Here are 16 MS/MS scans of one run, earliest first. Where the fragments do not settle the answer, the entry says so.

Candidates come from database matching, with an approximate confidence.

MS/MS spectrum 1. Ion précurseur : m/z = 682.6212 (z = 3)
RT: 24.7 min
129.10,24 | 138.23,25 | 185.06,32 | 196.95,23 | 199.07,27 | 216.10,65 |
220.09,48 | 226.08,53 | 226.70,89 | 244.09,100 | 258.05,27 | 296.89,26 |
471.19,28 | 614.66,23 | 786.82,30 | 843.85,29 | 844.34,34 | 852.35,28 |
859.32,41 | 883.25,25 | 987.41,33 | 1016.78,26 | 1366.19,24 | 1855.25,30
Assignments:
ion	m/z
y2	220.09
y8	859.32
y9	987.41
y16++	852.35
b2	244.09
y15-NH3++	786.82
y16-NH3++	843.85
b2-H2O	226.08
a2	216.10
Shortlist:
- NEVNGTSEDIKSEGDTQSN and a sodium ion in place of a proton (+21.982 Da), position not fixed by the fragments, probability 40%
Neutral mass: 2044.842 Da

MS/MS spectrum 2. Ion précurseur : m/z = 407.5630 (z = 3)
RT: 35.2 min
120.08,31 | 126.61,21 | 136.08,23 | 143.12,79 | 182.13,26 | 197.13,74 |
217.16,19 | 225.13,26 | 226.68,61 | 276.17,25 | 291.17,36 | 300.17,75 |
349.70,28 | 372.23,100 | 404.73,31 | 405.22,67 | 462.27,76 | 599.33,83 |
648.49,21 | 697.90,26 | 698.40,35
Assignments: no assignments
Shortlist: no confident match
Neutral mass: 1219.667 Da

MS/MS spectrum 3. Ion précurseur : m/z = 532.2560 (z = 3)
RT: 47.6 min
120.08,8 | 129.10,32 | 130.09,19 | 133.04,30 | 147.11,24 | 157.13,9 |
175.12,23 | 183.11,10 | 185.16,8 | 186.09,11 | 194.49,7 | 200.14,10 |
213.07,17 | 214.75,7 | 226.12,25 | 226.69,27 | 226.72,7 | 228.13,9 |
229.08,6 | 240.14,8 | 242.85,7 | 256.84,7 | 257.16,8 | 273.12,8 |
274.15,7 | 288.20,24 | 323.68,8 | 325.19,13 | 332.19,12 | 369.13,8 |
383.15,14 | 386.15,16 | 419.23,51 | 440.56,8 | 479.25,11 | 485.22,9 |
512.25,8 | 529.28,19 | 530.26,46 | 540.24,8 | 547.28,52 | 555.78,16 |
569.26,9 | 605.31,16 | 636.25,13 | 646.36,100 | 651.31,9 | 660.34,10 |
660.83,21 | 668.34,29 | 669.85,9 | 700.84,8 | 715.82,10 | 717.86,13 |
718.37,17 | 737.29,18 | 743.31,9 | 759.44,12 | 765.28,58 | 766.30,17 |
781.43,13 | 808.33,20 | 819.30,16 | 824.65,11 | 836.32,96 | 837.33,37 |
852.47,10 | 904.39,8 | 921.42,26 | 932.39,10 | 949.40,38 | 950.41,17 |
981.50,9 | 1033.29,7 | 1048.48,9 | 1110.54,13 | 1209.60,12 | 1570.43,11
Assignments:
ion	m/z
y1	147.11
y3	332.19
y4	419.23
y5	547.28
y5++	274.15
y6	646.36
y6++	323.68
y7	759.44
y9	981.50
y10	1110.54
y10++	555.78
y11	1209.60
y11++	605.31
y13++	717.86
b3	386.15
b4	485.22
b6	765.28
b7	836.32
b8	949.40
b9	1048.48
y1-H2O	129.10
y1-NH3	130.09
y2-H2O	257.16
y5-H2O	529.28
y5-NH3	530.26
y12-H2O++	660.34
y12-NH3++	660.83
b7-NH3	819.30
b8-NH3	932.39
a1	133.04
a6	737.29
a7	808.33
a8	921.42
int GQ	186.09
int QV-CO	200.14
int PQ	226.12
int QV	228.13
int QSG	273.12
int PQV	325.19
Shortlist:
- C[Carbamidomethyl]PQVEEAIVQSGQK with a sodium ion in place of a proton (+21.982 Da); the site is not settled, probability 90%
Organism: Homo sapiens | Neutral mass: 1593.746 Da

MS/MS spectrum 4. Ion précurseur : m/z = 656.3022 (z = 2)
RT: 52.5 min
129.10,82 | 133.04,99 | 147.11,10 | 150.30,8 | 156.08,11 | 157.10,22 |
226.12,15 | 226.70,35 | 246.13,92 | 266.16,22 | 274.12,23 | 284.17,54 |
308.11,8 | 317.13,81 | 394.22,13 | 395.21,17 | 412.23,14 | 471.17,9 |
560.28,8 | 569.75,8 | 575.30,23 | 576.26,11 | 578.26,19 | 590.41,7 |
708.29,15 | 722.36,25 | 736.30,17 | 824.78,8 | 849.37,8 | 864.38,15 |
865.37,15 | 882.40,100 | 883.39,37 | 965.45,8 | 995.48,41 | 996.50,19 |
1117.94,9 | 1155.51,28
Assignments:
ion	m/z
y1	147.11
y2	284.17
y3	412.23
y4	575.30
y5	722.36
y6	882.40
y7	995.48
y8	1155.51
y8++	578.26
b2	157.10
b3	317.13
y2-H2O	266.16
y3-NH3	395.21
y6-NH3	865.37
y8-NH3++	569.75
a2	129.10
int C[Carbamidomethyl]I-CO	246.13
int C[Carbamidomethyl]I	274.12
int C[Carbamidomethyl]F	308.11
int FYQH	576.26
Imm-C(cam)	133.04
Shortlist:
- GVC[Carbamidomethyl]IC[Carbamidomethyl]FYQHK, probability 99%
Elemental formula: C58H86N16O15S2 | Organism: Homo sapiens | Neutral mass: 1310.590 Da

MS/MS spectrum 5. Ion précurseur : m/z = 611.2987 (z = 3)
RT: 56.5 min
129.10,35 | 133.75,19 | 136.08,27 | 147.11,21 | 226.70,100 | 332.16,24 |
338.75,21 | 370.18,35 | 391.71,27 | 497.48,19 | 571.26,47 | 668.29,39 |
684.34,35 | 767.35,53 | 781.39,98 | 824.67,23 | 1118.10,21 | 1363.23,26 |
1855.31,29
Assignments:
ion	m/z
y1	147.11
y4	571.26
y5	684.34
y6	781.39
b6	668.29
b7	767.35
y1-H2O	129.10
Imm-Y	136.08
Shortlist:
- VDC[Carbamidomethyl]VHGVVGQPLTC[Carbamidomethyl]YK, probability 90%
Elemental formula: C79H126N22O24S2 | Organism: Homo sapiens | Neutral mass: 1830.874 Da

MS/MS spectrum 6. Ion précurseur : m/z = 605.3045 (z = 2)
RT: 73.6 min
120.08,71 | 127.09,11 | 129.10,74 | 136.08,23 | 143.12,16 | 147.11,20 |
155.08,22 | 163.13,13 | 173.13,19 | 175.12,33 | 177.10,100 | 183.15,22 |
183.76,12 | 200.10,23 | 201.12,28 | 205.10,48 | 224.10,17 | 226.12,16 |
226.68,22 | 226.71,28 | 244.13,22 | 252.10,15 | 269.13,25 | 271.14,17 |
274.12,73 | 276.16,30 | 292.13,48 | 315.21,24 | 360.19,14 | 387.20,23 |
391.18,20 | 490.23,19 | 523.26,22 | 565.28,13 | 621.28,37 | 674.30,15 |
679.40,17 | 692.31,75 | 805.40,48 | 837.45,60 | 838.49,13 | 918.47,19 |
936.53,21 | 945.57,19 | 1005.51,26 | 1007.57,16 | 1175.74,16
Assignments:
ion	m/z
y2	276.16
y3	391.18
y5	621.28
y6	692.31
y7	805.40
y8	918.47
y9	1005.51
b2	205.10
b3	292.13
y6-H2O	674.30
b3-H2O	274.12
b4-H2O	387.20
b10-NH3++	523.26
a2	177.10
int SL-CO	173.13
int SL	201.12
int DK	244.13
Imm-F	120.08
Shortlist:
- GFSLLATEDKE, probability 99%
Elemental formula: C53H84N12O20 | Organism: Homo sapiens | Neutral mass: 1208.594 Da

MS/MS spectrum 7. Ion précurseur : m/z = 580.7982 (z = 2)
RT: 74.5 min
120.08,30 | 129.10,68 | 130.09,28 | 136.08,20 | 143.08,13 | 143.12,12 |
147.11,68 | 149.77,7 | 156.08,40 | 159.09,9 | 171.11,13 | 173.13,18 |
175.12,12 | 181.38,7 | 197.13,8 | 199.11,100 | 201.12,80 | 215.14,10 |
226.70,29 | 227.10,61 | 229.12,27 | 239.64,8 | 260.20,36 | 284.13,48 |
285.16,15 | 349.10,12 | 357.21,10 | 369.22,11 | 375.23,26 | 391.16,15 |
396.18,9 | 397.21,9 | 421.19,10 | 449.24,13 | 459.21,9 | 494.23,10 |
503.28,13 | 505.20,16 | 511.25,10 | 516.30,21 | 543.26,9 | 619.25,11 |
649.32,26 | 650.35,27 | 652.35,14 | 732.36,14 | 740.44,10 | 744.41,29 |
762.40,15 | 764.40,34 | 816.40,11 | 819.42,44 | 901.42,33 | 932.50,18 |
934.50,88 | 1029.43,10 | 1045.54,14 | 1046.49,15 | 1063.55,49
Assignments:
ion	m/z
y1	147.11
y2	260.20
y3	375.23
y4	503.28
y5	650.35
y6	764.40
y8	934.50
y9	1063.55
b2	227.10
b3	284.13
b4	397.21
b5	511.25
b8	901.42
y1-H2O	129.10
y1-NH3	130.09
y3-H2O	357.21
y9-H2O	1045.54
b5-NH3	494.23
a2	199.11
a4	369.22
int GL-CO	143.12
int GL	171.11
int DL-CO	201.12
int DL	229.12
int GLN	285.16
int FQD	391.16
int NFQD	505.20
Imm-F	120.08
Shortlist:
- PEGLNFQDLK, probability 99%
Elemental formula: C52H81N13O17 | Organism: Homo sapiens | Neutral mass: 1159.582 Da

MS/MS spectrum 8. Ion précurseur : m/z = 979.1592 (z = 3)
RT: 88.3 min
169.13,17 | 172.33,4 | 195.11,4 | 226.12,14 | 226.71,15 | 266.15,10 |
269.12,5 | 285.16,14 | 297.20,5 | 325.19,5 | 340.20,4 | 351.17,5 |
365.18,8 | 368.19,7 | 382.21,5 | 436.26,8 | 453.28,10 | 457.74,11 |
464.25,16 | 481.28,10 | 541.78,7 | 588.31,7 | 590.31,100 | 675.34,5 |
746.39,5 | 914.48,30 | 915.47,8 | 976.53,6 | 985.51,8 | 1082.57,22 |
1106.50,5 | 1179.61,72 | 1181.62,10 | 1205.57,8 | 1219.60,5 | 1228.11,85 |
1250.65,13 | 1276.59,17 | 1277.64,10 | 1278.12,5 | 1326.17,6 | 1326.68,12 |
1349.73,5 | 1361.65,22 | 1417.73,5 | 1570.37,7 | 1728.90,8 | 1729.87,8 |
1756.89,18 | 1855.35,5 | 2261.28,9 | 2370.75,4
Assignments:
ion	m/z
y9	914.48
y9++	457.74
y11	1082.57
y11++	541.78
y12	1179.61
y12++	590.31
y25++	1326.68
b3	226.12
int PAP	266.15
int KNP	340.20
Shortlist:
- GAPGAEHEPSLSSRHKNPAPPEGKPSSGR with an M+1 precursor, probability 55%
Neutral mass: 2934.456 Da (M+1 peak)

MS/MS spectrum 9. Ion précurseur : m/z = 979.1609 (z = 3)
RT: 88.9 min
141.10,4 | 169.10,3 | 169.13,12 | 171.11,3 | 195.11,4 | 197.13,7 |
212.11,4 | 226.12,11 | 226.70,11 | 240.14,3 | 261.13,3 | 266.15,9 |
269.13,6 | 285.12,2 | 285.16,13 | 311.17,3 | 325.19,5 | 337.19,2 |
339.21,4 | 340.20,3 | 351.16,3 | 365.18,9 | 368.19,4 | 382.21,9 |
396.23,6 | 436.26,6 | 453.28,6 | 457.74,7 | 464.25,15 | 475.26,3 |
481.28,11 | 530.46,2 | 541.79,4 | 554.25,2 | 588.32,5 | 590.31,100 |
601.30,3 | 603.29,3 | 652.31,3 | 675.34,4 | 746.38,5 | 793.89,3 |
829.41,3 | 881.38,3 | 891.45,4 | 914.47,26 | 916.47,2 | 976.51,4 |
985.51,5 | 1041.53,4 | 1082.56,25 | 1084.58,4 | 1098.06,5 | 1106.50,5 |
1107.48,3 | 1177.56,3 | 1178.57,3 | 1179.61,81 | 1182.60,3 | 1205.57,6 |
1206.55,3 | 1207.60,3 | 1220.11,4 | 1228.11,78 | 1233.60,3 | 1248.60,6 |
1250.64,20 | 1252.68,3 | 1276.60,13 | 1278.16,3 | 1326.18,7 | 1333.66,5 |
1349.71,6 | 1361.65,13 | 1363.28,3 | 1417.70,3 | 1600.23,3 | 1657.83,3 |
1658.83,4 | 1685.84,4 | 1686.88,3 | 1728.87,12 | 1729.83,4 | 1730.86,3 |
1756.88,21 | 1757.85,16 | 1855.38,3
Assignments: no assignments
Shortlist: unidentified
Neutral mass: 2934.461 Da

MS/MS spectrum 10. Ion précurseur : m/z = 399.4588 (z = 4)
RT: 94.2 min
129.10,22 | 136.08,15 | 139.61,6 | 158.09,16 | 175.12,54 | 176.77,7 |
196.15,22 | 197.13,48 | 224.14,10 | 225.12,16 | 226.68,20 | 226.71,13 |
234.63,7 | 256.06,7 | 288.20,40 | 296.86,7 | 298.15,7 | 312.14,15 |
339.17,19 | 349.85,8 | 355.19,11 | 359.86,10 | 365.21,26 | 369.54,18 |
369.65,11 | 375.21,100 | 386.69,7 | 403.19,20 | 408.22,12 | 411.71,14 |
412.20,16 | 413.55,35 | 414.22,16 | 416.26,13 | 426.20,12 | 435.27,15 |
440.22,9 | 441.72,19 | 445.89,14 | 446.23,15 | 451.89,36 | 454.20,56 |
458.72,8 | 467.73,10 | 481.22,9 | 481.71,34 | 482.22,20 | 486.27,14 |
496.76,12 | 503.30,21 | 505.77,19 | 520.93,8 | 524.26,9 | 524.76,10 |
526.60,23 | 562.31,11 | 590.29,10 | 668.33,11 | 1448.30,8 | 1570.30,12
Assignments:
ion	m/z
y1	175.12
y2	288.20
y3	416.26
y4	503.30
y7++	441.72
y8++	505.77
y9++	562.31
y9+++	375.21
y10+++	413.55
y11+++	451.89
y1-NH3	158.09
y4-NH3	486.27
y8-H2O++	496.76
y11-H2O++	668.33
b2-H2O	224.14
b2-NH3	225.12
b3-H2O	339.17
b4-H2O	454.20
b8-H2O++	481.22
b8-NH3++	481.71
Shortlist:
- QLDDLKVELSQLR, carrying a calcium ion in place of two protons (+37.947 Da) at an undetermined site, probability 90%
Organism: Homo sapiens | Neutral mass: 1593.806 Da

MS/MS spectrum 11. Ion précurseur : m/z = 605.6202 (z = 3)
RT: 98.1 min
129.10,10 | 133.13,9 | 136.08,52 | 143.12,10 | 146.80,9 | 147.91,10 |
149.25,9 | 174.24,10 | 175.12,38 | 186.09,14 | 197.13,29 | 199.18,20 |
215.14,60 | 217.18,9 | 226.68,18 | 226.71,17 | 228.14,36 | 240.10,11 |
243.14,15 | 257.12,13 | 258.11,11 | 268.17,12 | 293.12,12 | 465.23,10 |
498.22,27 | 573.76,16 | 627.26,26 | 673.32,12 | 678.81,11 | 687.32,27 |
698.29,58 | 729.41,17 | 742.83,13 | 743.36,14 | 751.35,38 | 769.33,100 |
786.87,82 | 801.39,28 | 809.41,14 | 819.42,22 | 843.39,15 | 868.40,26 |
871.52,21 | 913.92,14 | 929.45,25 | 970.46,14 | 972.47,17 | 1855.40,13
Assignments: no assignments
Shortlist: no reliable match
Neutral mass: 1813.839 Da

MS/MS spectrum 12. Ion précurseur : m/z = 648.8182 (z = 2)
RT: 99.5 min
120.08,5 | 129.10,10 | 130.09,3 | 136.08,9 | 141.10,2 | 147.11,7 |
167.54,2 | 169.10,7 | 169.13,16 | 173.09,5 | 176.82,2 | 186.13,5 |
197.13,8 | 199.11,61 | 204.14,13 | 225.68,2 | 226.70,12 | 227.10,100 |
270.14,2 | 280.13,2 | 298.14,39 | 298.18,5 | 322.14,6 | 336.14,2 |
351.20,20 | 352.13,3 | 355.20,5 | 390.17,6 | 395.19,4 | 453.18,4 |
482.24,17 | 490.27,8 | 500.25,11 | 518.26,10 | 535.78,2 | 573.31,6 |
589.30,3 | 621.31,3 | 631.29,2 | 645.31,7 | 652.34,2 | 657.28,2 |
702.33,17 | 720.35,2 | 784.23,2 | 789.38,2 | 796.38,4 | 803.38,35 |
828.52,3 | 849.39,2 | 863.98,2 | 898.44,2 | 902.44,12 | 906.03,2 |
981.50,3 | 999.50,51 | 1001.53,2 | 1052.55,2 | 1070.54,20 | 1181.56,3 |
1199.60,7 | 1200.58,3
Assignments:
ion	m/z
y1	147.11
y2	204.14
y3	351.20
y4	482.24
y5	645.31
y6	702.33
y7	803.38
y8	902.44
y9	999.50
y9++	500.25
y10	1070.54
y10++	535.78
y11	1199.60
b2	227.10
b3	298.14
b4	395.19
b7	652.34
y1-H2O	129.10
y1-NH3	130.09
y2-H2O	186.13
y9-H2O	981.50
y11-H2O	1181.56
b3-H2O	280.13
a2	199.11
a3	270.14
int AP-CO	141.10
int AP	169.10
int PV-CO	169.13
int PV	197.13
int PVT	298.18
int TGY	322.14
int MFG	336.14
int PVTG	355.20
int TGYM	453.18
int PVTGY	518.26
Imm-F	120.08
Imm-Y	136.08
Shortlist:
- PEAPVTGYMFGK, probability 99%
Elemental formula: C60H89N13O17S | Organism: Homo sapiens | Neutral mass: 1295.622 Da

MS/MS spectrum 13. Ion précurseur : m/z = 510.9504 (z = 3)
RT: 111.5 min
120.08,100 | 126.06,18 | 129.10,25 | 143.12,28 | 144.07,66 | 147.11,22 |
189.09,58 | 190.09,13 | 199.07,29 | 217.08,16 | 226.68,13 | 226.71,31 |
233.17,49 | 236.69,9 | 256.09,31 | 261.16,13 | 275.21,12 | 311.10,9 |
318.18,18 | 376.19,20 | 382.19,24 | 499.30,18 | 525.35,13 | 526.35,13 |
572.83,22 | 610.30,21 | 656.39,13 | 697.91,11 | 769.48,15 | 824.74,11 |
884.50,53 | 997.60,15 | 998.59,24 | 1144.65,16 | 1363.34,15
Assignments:
ion	m/z
y1	147.11
y2	275.21
y4	525.35
y5	656.39
y6	769.48
y7	884.50
y8	997.60
y8++	499.30
y9	1144.65
y9++	572.83
b2	217.08
y1-H2O	129.10
b2-H2O	199.07
b3-H2O	256.09
a2	189.09
int IF-CO	233.17
int IF	261.16
int GIF	318.18
int FLD	376.19
int LMH	382.19
Imm-F	120.08
Shortlist:
- DTGIFLDLMHLKK, probability 99%
Elemental formula: C70H115N17O19S | Organism: Homo sapiens | Neutral mass: 1529.829 Da

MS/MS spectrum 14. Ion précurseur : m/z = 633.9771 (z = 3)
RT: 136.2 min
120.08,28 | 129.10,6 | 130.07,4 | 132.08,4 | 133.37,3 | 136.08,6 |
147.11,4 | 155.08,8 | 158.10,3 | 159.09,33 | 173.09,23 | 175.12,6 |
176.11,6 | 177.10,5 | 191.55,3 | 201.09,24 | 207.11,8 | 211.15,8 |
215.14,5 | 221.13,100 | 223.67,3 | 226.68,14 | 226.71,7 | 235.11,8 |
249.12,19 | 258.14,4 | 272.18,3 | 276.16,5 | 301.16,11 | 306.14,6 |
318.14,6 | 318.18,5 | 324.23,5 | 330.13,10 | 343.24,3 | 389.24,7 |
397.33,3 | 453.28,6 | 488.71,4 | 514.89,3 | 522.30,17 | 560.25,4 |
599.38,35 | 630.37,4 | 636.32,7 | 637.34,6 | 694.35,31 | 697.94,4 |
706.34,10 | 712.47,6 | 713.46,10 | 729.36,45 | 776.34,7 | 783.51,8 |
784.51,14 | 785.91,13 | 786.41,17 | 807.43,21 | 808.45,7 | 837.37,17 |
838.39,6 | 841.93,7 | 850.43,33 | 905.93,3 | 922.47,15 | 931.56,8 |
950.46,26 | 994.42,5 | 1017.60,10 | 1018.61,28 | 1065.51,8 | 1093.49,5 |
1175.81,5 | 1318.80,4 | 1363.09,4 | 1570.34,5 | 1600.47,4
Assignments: no assignments
Shortlist: no confident match
Neutral mass: 1898.909 Da

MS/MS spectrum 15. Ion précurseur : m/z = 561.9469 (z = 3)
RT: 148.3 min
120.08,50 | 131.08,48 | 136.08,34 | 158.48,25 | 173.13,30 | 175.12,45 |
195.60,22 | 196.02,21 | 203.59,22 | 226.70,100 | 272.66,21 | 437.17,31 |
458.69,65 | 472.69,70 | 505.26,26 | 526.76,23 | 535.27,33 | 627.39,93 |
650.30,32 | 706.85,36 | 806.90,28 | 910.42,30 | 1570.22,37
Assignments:
ion	m/z
y1	175.12
y5	627.39
y10++	650.30
y13++	806.90
a2	131.08
Imm-Y	136.08
Shortlist:
- ASLLDDYQLPEILR plus a calcium ion in place of two protons (+37.947 Da), site not determined, probability 40%
Neutral mass: 1682.819 Da

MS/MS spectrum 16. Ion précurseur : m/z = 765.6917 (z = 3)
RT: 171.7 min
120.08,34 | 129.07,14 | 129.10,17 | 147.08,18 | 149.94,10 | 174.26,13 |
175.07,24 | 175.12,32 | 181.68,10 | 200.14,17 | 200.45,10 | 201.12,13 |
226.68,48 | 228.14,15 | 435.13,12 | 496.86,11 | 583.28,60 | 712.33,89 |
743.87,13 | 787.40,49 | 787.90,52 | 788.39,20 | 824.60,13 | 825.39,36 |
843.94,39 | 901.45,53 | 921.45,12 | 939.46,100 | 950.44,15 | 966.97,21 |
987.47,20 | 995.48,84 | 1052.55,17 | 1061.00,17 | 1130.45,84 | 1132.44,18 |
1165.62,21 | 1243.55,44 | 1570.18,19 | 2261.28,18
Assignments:
ion	m/z
y1	175.12
y5	583.28
y6	712.33
y8	939.46
y9	1052.55
y10	1165.62
y13++	743.87
y14++	787.40
y15++	843.94
y16++	901.45
y17++	966.97
y18++	995.48
y19++	1061.00
b2	175.07
b11	1130.45
b12	1243.55
y8-H2O	921.45
a2	147.08
int IN-CO	200.14
int IS	201.12
int IN	228.14
Imm-F	120.08
Shortlist:
- SSMGMDISAIDLINIESFSSR with a sodium ion in place of a proton (+21.982 Da) (unlocalised), probability 90%
Organism: Homo sapiens | Neutral mass: 2294.053 Da

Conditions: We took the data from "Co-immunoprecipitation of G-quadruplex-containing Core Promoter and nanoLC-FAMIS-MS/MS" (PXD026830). Taxonomy: Homo sapiens. The study asks how G-quadruplex structures in core promoter DNA influence transcription by identifying nuclear proteins that bind a biotin-labeled G4-forming core promoter DNA. Pull-downs with HEK293T nuclear extract were done with or without the G4-stabilizing ligand TMPyP4 (20 µM). The sample: strain: HEK293T; material: nuclear extract; extract: pull-down with biotinylated G4-containing core promoter DNA; treatment: vehicle (DMSO). Proteins were cut into peptides with trypsin. Spectra from Orbitrap Exploris 480, fragmentation method HCD.